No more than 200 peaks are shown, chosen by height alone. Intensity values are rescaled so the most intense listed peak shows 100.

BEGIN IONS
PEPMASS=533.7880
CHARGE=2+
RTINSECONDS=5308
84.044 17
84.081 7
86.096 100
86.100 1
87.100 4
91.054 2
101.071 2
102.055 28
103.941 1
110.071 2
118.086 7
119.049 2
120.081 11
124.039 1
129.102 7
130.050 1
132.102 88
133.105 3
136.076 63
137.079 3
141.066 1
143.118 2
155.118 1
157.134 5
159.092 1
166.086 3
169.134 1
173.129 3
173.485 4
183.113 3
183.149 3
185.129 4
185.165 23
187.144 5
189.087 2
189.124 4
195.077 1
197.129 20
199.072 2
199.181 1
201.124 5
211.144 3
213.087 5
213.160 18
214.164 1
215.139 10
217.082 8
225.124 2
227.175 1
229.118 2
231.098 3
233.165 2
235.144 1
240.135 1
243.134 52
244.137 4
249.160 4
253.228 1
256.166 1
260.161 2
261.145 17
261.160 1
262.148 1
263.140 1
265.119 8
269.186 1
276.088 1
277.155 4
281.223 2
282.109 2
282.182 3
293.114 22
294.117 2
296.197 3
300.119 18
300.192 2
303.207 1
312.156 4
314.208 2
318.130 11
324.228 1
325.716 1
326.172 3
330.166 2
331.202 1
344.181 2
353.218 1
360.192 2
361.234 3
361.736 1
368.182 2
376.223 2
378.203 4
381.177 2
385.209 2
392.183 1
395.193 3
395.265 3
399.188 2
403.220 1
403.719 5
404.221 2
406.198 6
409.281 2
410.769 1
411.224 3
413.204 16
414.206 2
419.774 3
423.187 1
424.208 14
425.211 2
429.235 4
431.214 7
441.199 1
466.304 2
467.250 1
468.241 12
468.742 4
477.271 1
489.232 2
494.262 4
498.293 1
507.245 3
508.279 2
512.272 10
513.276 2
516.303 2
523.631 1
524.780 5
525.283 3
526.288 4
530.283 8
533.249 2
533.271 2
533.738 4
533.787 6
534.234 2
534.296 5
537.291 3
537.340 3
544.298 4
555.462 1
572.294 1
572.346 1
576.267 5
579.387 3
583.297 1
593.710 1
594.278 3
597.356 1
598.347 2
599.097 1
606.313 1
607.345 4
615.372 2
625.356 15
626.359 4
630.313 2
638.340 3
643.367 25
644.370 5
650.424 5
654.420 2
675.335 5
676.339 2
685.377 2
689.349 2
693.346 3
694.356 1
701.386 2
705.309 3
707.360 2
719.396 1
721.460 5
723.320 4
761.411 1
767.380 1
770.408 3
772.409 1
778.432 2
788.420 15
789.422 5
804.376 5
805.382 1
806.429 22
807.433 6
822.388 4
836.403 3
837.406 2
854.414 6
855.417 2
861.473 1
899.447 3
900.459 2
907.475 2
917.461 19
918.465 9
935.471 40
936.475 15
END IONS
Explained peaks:
- 132.102: y1
- 261.145: y2
- 424.208: y3
- 537.291: y4
- 638.340: y5
- 767.380: y6
- 854.414: y7
- 213.160: b2
- 300.192: b3
- 429.235: b4
- 530.283: b5
- 643.367: b6
- 806.429: b7
- 935.471: b8
- 243.134: y2-H2O
- 406.198: y3-H2O
- 836.403: y7-H2O
- 282.182: b3-H2O
- 411.224: b4-H2O
- 512.272: b5-H2O
- 625.356: b6-H2O
- 788.420: b7-H2O
- 917.461: b8-H2O
- 185.165: a2
- 615.372: a6
- 778.432: a7
- 907.475: a8
- 524.780: p-H2O²⁺
- 533.787: p²⁺
- 173.129: LS-CO internal
- 183.113: LS-H2O internal
- 187.144: TL-CO internal
- 189.087: SE-CO internal
- 197.129: TL-H2O internal
- 199.072: SE-H2O internal
- 201.124: LS internal
- 213.087: ET-H2O internal
- 215.139: TL internal
- 217.082: SE internal
- 231.098: ET internal
- 249.160: LY-CO internal
- 265.119: YE-CO internal
- 277.155: LY internal
- 293.114: YE internal
- 300.119: SET-H2O internal
- 312.156: LSE-H2O internal
- 318.130: SET internal
- 326.172: ETL-H2O internal
- 330.166: LSE internal
- 344.181: ETL internal
- 360.192: TLY-H2O internal
- 378.203: TLY internal
- 431.214: LSET internal
- 507.245: ETLY internal
- 84.044: immonium E-H2O
- 86.096: immonium L/I
- 102.055: immonium E
- 136.076: immonium Y
- 87.100: immonium L/I 13C
- 133.105: y1 13C
- 137.079: immonium Y 13C
- 214.164: b2 13C
- 244.137: y2-H2O 13C
- 262.148: y2 13C
- 294.117: YE internal 13C
- 425.211: y3 13C
- 513.276: b5-H2O 13C
- 525.283: p-H2O²⁺ 13C
- 626.359: b6-H2O 13C
- 644.370: b6 13C
- 789.422: b7-H2O 13C
- 807.433: b7 13C
- 837.406: y7-H2O 13C
- 855.417: y7 13C
- 918.465: b8-H2O 13C
- 936.475: b8 13C
Match: VLSETLYEL
Conf.: 0.99
Modified residues: none | Formula: C49H79N9O17 | Calculated monoisotopic mass: 1065.5594 Da | Intensity explained: 73% | Backbone bonds with an ion: 7 of 8 | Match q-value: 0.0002 | Protein: Protein timeless homolog (TIMELESS, Q9UNS1) | Protein's organism: Homo sapiens

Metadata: Taxon: Homo sapiens. Conditions of this sample: run type: fraction series; strain: SK-N-MC expressing HLA-A*02:01; material: cells; health: Ewing sarcoma; treatment: interferon gamma; dose: 100 IU/mL; time: 24 h; extract: HLA class I peptides (bb7.2 immunoprecipitation); fraction: 5. No protease step here; the peptides were measured undigested. Measured on Orbitrap Fusion (HCD).